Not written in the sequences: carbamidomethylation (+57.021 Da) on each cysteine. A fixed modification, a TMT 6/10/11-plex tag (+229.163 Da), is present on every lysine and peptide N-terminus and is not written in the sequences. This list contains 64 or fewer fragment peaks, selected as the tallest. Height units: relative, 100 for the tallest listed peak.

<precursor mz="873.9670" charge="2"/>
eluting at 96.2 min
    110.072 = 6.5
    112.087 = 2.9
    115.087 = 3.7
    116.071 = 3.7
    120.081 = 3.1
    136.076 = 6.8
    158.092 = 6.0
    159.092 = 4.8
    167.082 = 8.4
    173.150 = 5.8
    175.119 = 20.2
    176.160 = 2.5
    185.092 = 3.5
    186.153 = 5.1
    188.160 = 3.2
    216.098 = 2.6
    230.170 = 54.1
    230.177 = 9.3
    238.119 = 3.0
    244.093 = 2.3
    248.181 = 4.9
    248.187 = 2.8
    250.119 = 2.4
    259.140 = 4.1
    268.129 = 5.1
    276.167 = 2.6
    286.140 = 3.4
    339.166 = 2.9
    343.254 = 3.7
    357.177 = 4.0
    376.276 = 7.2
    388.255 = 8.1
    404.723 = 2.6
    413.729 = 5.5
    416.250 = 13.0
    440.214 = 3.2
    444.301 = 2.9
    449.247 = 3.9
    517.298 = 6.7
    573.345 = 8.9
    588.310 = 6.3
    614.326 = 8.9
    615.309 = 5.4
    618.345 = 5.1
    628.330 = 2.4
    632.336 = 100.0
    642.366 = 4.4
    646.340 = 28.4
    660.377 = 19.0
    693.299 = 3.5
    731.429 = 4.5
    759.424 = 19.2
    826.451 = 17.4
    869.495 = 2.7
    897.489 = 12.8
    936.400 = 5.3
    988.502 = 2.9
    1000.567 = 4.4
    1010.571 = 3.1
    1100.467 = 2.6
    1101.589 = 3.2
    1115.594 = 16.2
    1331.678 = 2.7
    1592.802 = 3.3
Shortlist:
1. WTELLQDPSTATR - 99%
Formula: C74[13C]4H124N19[15N]O25
Theoretical neutral mass: 1745.9151 Da
Matched intensity: 66%
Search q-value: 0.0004
Protein's organism: Homo sapiens
Observed mass: 1745.919 Da
Stretches of unproven order: L5-Q6, P8-A11
Fragment matches: 112.087: immonium R-NH3, 158.092: y1-NH3, 159.092: immonium W, 167.082: int PS-H2O, 175.119: y1, 185.092: int PS, 216.098: int QD-CO, 230.170: tag ion, 244.093: int QD, 259.140: y2-NH3, 268.129: int PST-H2O, 276.167: y2, 286.140: int PST, 357.177: int LQD, 388.255: a1, 416.250: b1, 517.298: b2, 614.326: y6-H2O, 615.309: y6-NH3, 618.345: a3, 628.330: b3-H2O, 632.336: y6, 646.340: b3, 731.429: a4, 759.424: b4, 988.502: y9, 1000.567: b6, 1101.589: y10, 1115.594: b7, 1331.678: y12

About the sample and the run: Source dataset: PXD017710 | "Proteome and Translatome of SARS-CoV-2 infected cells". The sample originates from Homo sapiens. Sample details: run type: fraction series; material: cells; fraction: 5. The proteins underwent trypsin digestion. Spectra were recorded on Q Exactive HF using HCD fragmentation.